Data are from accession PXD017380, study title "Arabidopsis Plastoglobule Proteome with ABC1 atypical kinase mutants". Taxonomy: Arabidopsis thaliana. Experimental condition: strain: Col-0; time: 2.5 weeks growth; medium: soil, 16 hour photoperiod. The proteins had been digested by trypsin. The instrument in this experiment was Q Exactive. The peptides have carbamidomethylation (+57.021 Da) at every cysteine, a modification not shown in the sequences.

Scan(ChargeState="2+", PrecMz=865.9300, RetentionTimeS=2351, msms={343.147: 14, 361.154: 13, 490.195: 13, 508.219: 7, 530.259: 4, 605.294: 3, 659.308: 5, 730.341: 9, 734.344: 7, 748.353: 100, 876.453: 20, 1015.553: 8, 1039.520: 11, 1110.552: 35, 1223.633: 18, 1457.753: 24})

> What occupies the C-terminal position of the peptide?
Alanine [A].

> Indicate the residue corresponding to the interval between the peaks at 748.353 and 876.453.
gap=128.100; residue=lysine (K); residue mass=128.095

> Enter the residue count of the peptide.
Residue count: 15.

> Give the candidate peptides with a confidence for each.
CISFIAYKPPSFTEA (99%)

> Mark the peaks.
* 343.147 = b3-H2O
* 361.154 = b3
* 508.219 = b4
* 530.259 = int(PPSFT)
* 659.308 = int(PPSFTE)
* 730.341 = y7-H2O
* 748.353 = y7
* 876.453 = y8
* 1039.520 = y9
* 1110.552 = y10
* 1223.633 = y11
* 1457.753 = y13

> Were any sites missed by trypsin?
It has none.

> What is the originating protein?
Ribulose bisphosphate carboxylase small subunit 2B, chloroplastic (RBCS-2B, P10797), residues 167 to 181; number of other genes with the same peptide: 3.

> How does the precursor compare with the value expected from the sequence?
m/z (calc) = 865.9265; error = +4.0 ppm.